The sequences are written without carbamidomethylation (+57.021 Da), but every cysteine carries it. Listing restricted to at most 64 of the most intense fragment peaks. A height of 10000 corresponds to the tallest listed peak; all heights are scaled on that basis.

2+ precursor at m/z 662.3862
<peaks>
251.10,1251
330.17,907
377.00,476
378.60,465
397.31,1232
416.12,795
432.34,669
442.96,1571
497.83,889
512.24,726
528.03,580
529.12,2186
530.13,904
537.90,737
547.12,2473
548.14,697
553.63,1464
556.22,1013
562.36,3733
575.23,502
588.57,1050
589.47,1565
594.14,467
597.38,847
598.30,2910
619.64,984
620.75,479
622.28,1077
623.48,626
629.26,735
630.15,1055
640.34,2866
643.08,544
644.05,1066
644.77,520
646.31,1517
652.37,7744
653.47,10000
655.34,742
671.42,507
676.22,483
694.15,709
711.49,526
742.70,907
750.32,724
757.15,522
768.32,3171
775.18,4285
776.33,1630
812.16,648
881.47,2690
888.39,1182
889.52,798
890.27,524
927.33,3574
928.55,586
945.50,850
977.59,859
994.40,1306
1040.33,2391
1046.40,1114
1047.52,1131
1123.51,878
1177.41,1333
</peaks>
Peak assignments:
397.31  y3
512.24  y4
640.34  y5
768.32  y6
881.47  y7
994.40  y8
497.83  y8++
1123.51  y9
562.36  y9++
330.17  b3
442.96  b4
556.22  b5
812.16  b7
927.33  b8
1040.33  b9
1177.41  b10
750.32  y6-H2O
653.47  precursor-H2O++
Possible sequences: {"TVEILKQDLHK": "99%"}
Theoretical neutral mass: 1322.7558 Da; Intensity explained: 42%; Backbone bonds with an ion: 9 of 10; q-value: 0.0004; Protein: ATP synthase subunit alpha (atpA, A0A2T5IN56); Protein positions: 416-426; Neutral mass: 1322.758 Da

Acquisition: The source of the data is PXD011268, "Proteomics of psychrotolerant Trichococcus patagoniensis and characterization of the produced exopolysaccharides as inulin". Origin (species): Trichococcus patagoniensis. Conditions of this sample: strain: DSM 18806T; material: cells; treatment: growth at 30 °C; extract: French press lysate, in-gel tryptic digest; fraction: gel slice b. The proteins had been digested by trypsin. Tandem mass spectra were obtained on LTQ Orbitrap by means of CID fragmentation. Fragments were measured at unit resolution, so match them within 0.5 m/z.